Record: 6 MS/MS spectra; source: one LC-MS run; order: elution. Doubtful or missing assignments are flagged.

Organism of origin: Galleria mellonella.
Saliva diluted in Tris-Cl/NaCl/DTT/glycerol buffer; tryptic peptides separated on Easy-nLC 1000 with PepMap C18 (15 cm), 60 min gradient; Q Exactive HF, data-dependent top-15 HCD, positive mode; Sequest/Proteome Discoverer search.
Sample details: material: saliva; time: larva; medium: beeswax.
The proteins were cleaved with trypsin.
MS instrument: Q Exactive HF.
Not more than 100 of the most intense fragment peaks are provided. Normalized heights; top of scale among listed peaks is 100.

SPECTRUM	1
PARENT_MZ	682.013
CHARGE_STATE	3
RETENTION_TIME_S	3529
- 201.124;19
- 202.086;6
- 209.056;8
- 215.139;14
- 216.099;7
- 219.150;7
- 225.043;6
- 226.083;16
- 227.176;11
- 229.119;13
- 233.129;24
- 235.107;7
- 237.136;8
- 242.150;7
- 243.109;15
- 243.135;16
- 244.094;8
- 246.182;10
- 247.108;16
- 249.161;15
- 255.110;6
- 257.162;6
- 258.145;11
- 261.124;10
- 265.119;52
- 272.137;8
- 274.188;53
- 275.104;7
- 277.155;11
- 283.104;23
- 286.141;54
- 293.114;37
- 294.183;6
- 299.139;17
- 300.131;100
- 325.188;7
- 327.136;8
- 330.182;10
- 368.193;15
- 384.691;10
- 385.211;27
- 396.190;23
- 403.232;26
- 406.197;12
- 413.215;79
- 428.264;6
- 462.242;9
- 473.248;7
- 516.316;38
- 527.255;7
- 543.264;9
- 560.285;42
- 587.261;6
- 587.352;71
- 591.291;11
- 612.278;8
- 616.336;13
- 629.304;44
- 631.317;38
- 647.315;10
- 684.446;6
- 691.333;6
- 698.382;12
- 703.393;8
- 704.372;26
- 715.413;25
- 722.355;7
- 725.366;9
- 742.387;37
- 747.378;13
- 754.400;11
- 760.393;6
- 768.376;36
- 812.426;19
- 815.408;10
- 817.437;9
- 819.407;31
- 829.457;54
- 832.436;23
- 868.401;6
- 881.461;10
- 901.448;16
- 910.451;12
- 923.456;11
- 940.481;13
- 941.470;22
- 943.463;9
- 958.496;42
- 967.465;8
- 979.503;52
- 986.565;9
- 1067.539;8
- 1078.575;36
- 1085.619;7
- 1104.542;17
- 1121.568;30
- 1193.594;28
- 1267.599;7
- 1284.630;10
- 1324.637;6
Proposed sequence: [Carbamidomethyl]-NQIFSIYYENQALEVR
ID confidence: moderate
Matched peaks: 300.131 (b2), 413.215 (b3), 587.352 (y5), 829.457 (y7), 274.188 (y2), 265.119 (internal YE-CO), 629.304 (b5-H2O), 560.285 (b4), 958.496 (y8), 516.316 (y4), 742.387 (b6-H2O), 293.114 (internal YE), 1121.568 (y9), 403.232 (y3), 715.413 (y6), 283.104 (b2-NH3), 396.190 (b3-NH3), 941.470 (y8-NH3), 201.124 (internal SI), 812.426 (y7-NH3), 1104.542 (y9-NH3), 299.139 (internal YY-CO), 226.083 (internal EN-H2O), 243.135 (internal LE), 243.109 (internal NQ), 249.161 (internal IY-CO), 215.139 (internal LE-CO), 229.119 (internal EV), 940.481 (y8-H2O), 698.382 (y6-NH3), 277.155 (internal IY), 923.456 (b7), 647.315 (b5), 1284.630 (y10), 543.264 (b4-NH3), 244.094 (internal EN), 327.136 (internal YY), 272.137 (a2), 242.150 (internal QI), 275.104 (internal YE-H2O), 1267.599 (y10-NH3), 216.099 (internal EN-CO), 235.107 (internal FS), 527.255 (internal SIYY), 294.183 (y5²⁺), 257.162 (y2-NH3), 760.393 (b6)

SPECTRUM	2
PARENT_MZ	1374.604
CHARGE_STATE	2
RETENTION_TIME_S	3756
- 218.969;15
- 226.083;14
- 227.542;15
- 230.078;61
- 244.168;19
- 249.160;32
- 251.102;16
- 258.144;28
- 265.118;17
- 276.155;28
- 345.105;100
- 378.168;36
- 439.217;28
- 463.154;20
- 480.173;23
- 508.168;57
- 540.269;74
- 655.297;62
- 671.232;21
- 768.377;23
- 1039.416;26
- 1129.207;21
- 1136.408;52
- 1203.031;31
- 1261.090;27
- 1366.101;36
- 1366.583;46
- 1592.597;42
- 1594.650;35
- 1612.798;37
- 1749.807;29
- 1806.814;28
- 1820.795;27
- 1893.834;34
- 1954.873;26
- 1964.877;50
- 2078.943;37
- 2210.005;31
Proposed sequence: NDDYYLASGDNINDIQFIDTYEK with a sodium ion in place of a proton (+21.982 Da) (unlocalised)
ID confidence: high
Species: Galleria mellonella
Matched peaks: 345.105 (b3), 540.269 (y4), 655.297 (y5), 230.078 (b2), 508.168 (b4), 1136.408 (b10), 1964.877 (y17), 1592.597 (b14), 1612.798 (y13), 1366.101 (precursor-NH3²⁺), 1893.834 (y16), 1749.807 (y14), 276.155 (y2), 258.144 (y2-H2O), 1806.814 (y15), 439.217 (y3), 480.173 (a4), 768.377 (y6), 671.232 (b5), 265.118 (internal TY)

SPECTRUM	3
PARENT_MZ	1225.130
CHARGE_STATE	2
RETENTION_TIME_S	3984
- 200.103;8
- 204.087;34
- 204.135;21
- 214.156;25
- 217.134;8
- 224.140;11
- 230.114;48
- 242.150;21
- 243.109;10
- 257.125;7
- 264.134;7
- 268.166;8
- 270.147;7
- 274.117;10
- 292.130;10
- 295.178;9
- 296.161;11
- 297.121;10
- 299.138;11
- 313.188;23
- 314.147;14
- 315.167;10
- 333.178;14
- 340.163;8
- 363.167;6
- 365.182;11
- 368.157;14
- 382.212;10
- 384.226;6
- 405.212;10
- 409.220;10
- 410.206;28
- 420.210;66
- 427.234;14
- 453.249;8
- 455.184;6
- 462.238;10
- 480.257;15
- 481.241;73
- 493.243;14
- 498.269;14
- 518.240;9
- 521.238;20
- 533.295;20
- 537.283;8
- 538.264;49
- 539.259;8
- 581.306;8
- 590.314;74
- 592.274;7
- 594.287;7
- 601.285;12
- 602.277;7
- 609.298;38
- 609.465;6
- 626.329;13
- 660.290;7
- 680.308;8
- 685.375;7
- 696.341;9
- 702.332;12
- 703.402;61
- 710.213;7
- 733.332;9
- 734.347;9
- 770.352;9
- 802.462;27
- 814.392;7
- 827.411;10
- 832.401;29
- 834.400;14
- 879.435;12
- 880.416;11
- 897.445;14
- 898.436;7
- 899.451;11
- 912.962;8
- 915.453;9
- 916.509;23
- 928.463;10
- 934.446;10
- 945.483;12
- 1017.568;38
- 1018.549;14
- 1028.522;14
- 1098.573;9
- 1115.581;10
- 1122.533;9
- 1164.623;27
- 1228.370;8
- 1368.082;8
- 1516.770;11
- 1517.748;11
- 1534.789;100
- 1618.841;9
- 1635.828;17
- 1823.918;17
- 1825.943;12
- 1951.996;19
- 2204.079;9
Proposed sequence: QLANAGASTTPSWFTNVLGLSEK[Carbamidomethyl]
ID confidence: moderate
Competing matches: QLANAGASTTPSWFTNVLGLSE[Carbamidomethyl]K, very low
Too few site-determining ions to place the modification firmly.
Matched peaks under the best match: 1534.789 (y13), 590.314 (y5), 481.241 (b5-NH3), 420.210 (y3), 703.402 (y6), 538.264 (b6-NH3), 1017.568 (y9), 609.298 (b7-NH3), 410.206 (b4-NH3), 802.462 (y7), 1164.623 (y10), 214.156 (a2), 313.188 (b3), 916.509 (y8), 204.135 (y1), 242.150 (b2), 533.295 (y4), 1951.996 (y18), 1635.828 (y14), 1823.918 (y16), 480.257 (b5-H2O), 314.147 (internal ANAG), 333.178 (y2), 427.234 (b4), 498.269 (b5), 897.445 (b10-H2O), 626.329 (b7), 224.140 (b2-H2O), 296.161 (b3-NH3), 1516.770 (y13-H2O), 1517.748 (y13-NH3), 274.117 (internal SW), 409.220 (b4-H2O), 315.167 (y2-H2O), 462.238 (internal FTNV), 243.109 (internal NAG), 295.178 (b3-H2O), 733.332 (internal PSWFTN), 915.453 (b10), 518.240 (internal PSWF), 696.341 (b8-NH3), 537.283 (b6-H2O), 200.103 (internal AGA), 257.125 (internal ANA), 898.436 (b10-NH3), 363.167 (internal FTN), 384.226 (internal NVLG)

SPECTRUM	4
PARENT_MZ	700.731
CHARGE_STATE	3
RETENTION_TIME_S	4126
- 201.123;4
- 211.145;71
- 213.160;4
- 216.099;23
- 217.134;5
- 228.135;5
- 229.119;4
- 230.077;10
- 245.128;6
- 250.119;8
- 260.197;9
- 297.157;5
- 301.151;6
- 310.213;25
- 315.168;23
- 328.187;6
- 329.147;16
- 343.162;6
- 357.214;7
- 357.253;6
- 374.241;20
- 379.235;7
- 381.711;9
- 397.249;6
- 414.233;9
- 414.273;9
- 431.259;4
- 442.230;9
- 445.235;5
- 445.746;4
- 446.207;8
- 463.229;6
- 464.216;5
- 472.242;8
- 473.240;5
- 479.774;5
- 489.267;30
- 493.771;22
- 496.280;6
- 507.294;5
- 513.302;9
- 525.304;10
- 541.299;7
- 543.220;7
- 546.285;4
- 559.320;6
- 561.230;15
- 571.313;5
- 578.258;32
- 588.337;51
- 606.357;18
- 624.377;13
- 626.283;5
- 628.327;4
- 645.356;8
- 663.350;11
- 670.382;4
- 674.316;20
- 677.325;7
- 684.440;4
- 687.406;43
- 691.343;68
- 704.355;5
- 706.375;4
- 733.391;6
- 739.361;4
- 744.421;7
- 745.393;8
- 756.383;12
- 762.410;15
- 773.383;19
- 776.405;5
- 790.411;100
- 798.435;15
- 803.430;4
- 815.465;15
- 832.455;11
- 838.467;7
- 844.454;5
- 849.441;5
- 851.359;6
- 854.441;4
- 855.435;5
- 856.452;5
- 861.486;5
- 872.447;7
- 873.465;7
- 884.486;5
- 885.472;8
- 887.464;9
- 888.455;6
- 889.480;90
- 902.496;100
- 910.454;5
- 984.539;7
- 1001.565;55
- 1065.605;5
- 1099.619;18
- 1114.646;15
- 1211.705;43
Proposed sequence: NYK[Carbamidomethyl]DLVVPLVSQVVDNLK
ID confidence: low
Competing matches: [Carbamidomethyl]-NYKDLVVPLVSQVVDNLK, very low
Too few site-determining ions to place the modification firmly.
Matched peaks under the best match: 790.411 (b6), 902.496 (y8), 889.480 (b7), 211.145 (internal PL), 691.343 (b5), 1001.565 (y9), 588.337 (y5), 1211.705 (y11), 687.406 (y6), 578.258 (b4), 489.267 (y4), 310.213 (internal VPL), 216.099 (internal SQ), 315.168 (internal VSQ), 493.771 (b8²⁺), 374.241 (y3), 674.316 (b5-NH3), 773.383 (b6-NH3), 1099.619 (b9), 606.357 (y11²⁺), 329.147 (internal VDN), 798.435 (y7-NH3), 1114.646 (y10), 561.230 (b4-NH3), 815.465 (y7), 624.377 (internal PLVSQV), 663.350 (a5), 525.304 (internal PLVSQ), 230.077 (internal DN), 414.233 (internal K[Carbamidomethyl]DL), 513.302 (internal K[Carbamidomethyl]DLV), 260.197 (y2), 442.230 (internal QVVD), 250.119 (a2), 446.207 (b3-NH3), 472.242 (y4-NH3), 885.472 (y8-NH3), 357.214 (y3-NH3), 984.539 (y9-NH3), 872.447 (b7-NH3), 343.162 (internal DNL), 328.187 (internal DLV), 301.151 (internal K[Carbamidomethyl]D), 463.229 (b3), 228.135 (internal QV), 884.486 (y8-H2O), 861.486 (a7), 464.216 (internal YK[Carbamidomethyl]D), 571.313 (y5-NH3), 297.157 (internal VSQ-H2O), 670.382 (y6-NH3), 213.160 (internal LV), 201.123 (internal DL-CO), 229.119 (internal DL)

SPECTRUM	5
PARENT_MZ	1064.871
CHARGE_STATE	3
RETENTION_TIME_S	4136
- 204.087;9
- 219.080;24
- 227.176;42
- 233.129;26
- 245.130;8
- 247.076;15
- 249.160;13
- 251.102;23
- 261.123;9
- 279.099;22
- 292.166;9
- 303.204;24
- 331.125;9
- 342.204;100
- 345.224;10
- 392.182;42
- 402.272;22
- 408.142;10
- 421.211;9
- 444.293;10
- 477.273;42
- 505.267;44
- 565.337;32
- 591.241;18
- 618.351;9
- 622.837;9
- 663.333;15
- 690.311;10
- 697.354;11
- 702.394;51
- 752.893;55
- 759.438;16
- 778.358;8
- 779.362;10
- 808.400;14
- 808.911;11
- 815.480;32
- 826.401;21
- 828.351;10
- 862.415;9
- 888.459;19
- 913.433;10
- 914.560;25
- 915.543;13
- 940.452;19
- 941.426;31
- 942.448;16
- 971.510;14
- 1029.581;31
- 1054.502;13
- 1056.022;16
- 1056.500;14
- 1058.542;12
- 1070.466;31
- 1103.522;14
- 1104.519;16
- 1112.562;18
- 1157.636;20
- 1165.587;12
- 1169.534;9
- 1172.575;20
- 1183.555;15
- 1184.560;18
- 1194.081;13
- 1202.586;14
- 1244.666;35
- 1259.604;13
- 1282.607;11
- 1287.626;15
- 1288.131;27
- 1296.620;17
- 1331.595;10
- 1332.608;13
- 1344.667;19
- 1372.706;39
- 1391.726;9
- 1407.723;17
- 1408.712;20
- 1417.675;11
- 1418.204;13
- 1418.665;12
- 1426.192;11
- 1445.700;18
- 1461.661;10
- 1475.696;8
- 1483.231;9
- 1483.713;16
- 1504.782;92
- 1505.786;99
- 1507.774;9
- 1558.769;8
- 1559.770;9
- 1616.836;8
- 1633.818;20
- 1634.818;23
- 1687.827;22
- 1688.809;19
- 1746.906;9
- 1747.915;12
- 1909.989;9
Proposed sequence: ILDYIN[Deamidated]EYKEYLEPYSQDVLHYVGVK isolated at M+1
ID confidence: high
Formula: C150H219N31O46; Species: Galleria mellonella; Residues the ladder does not order: N6-E7, Y8-E10, D18-V19, G24-K26
Matched peaks: 342.204 (b3), 1505.786 (y13 M+1), 1504.782 (y13), 752.893 (y13²⁺), 702.394 (y6), 505.267 (b4), 477.273 (a4), 392.182 (internal LDY), 227.176 (b2), 1244.666 (y11), 815.480 (y7), 565.337 (y5), 1029.581 (y9), 1288.131 (y21²⁺ M+1), 233.129 (internal PY-CO), 303.204 (y3), 251.102 (internal YS), 1634.818 (y14 M+1), 1687.827 (b13), 402.272 (y4), 279.099 (internal DY), 1633.818 (y14), 1157.636 (y10), 1445.700 (b11), 591.241 (internal PYSQD), 1407.723 (y12), 1287.626 (y21²⁺), 1058.542 (precursor-H2O³⁺), 1165.587 (y19²⁺), 1747.915 (y15 M+1), 808.911 (y14-NH3²⁺), 1282.607 (b10), 690.311 (internal PYSQDV), 408.142 (internal N[Deamidated]EY), 1746.906 (y15), 862.415 (b7), 331.125 (internal SQD), 1909.989 (y16), 1559.770 (b12 M+1), 261.123 (internal PY), 421.211 (internal EYK), 292.166 (internal YK), 1483.231 (y24²⁺), 622.837 (y11²⁺), 618.351 (b5), 1558.769 (b12)

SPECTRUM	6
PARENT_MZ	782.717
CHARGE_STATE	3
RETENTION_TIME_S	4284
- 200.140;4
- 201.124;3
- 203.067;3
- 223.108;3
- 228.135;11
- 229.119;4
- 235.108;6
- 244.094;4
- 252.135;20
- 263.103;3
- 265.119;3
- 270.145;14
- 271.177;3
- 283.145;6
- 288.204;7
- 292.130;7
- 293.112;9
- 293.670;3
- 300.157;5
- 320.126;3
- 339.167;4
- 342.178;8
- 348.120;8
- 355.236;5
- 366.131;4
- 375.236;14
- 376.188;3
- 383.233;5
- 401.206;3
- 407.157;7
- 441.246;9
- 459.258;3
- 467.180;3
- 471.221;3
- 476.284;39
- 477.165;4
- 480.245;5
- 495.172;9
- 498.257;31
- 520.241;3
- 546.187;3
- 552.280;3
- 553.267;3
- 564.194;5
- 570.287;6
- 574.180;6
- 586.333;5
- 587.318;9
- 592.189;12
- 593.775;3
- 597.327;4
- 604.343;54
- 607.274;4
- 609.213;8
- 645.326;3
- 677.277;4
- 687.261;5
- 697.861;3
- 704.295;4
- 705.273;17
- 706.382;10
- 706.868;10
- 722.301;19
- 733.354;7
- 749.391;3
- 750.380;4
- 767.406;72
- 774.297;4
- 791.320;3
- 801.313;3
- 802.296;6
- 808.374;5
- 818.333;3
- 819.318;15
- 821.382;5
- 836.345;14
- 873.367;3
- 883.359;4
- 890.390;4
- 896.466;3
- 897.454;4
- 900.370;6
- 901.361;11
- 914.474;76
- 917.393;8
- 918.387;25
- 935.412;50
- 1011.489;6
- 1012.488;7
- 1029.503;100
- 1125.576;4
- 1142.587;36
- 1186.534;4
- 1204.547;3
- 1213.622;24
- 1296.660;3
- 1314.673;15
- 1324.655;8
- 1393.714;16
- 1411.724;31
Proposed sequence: N[Deamidated]SYENLNVPTALDFYQTSLR
ID confidence: very high
Formula: C104H156N26O36; Species: Galleria mellonella; Residues the ladder does not order: N1-S2, L19-R20
Matched peaks: 1029.503 (y8), 914.474 (y7), 767.406 (y6), 604.343 (y5), 935.412 (b8), 476.284 (y4), 1142.587 (y9), 498.257 (internal PTALD), 1411.724 (y12), 918.387 (b8-NH3), 1213.622 (y10), 252.135 (internal PTA-H2O), 722.301 (b6), 705.273 (b6-NH3), 1393.714 (y12-H2O), 819.318 (b7-NH3), 1314.673 (y11), 270.145 (internal PTA), 375.236 (y3), 836.345 (b7), 592.189 (b5-NH3), 228.135 (internal NL), 495.172 (b4), 293.112 (internal YE), 587.318 (y5-NH3), 441.246 (internal NLNV), 348.120 (b3-H2O), 609.213 (b5), 342.178 (internal NLN), 288.204 (y2), 407.157 (internal YEN), 292.130 (internal YQ), 1012.488 (y8-H2O M+1), 1011.489 (y8-H2O), 235.108 (internal DF-CO), 383.233 (internal PTAL), 300.157 (internal ALD), 586.333 (y5-H2O), 477.165 (b4-H2O), 704.295 (b6-H2O), 897.454 (y7-NH3), 244.094 (internal EN), 1186.534 (b11-H2O), 200.140 (internal NL-CO), 229.119 (internal LD), 366.131 (b3), 750.380 (y6-NH3), 263.103 (internal DF), 520.241 (internal YENL), 1204.547 (b11), 1296.660 (y11-H2O), 271.177 (y2-NH3), 749.391 (y6-H2O), 376.188 (internal LDF), 459.258 (y4-NH3), 818.333 (b7-H2O), 467.180 (a4), 645.326 (internal PTALDF), 471.221 (internal ENLN), 201.124 (internal SL), 293.670 (y5-H2O²⁺), 401.206 (internal TALD), 203.067 (b2), 265.119 (internal YE-CO), 896.466 (y7-H2O)